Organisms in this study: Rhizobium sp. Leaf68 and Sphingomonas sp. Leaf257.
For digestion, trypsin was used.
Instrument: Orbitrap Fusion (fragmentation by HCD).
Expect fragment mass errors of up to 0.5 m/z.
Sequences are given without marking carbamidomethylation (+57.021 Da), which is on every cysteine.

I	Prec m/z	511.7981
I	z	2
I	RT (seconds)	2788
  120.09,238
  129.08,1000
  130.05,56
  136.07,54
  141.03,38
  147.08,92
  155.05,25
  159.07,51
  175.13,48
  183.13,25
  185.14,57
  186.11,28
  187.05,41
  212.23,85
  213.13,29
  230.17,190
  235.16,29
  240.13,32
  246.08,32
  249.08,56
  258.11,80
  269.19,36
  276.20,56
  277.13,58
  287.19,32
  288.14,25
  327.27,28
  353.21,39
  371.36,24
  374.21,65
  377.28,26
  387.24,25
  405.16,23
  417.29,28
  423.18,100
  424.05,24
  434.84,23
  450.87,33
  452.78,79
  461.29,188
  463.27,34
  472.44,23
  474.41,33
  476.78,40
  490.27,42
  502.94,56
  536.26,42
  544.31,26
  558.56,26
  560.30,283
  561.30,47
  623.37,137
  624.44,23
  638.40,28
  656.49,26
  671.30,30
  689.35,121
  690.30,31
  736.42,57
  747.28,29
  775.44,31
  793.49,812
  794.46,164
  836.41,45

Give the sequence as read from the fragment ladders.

Neutral precursor mass: 1021.582 Da, from m/z 511.7981 at charge 2+.

y series, C-terminal end first, starting from the mass of water plus a proton (19.018):
y1 147.08: +128.06 = K/Q
y2 276.20: +129.12 = E
y3 423.18: +146.98 = F
y4 536.26: +113.08 = L/I
y5 623.37: +87.11 = S
y6 736.42: +113.05 = L/I
y7 793.49: +57.07 = G
From the last y ion to the whole peptide (MH+): 229.10 = a gap consistent with D + N, or K/Q + T

b ladder, starting at 1.007 for a proton, read from the N-terminus:
b2 230.17: +229.16 = a gap consistent with D + N, or K/Q + T
b3 287.19: +57.02 = G

So far the sequence reads {229.16}GLSLFE(K/Q), with masses in place of the unread parts. L stands for leucine or isoleucine, which have the same mass.

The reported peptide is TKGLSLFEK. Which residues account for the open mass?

TK accounts for the 229.16 gap (calc. 229.143).
Its calculated mass is 1021.581 Da, and the precursor gives 1021.582.

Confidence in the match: very strong
Peak annotations: 147.08 = y1 | 276.20 = y2 | 423.18 = y3 | 536.26 = y4 | 623.37 = y5 | 736.42 = y6 | 793.49 = y7 | 461.29 = y8 2+ | 230.17 = b2 | 287.19 = b3 | 129.08 = y1-H2O | 258.11 = y2-H2O | 775.44 = y7-H2O | 212.23 = b2-H2O | 269.19 = b3-H2O | 120.09 = Imm-F | 424.05 = y3 M+1 | 624.44 = y5 M+1 | 794.46 = y7 M+1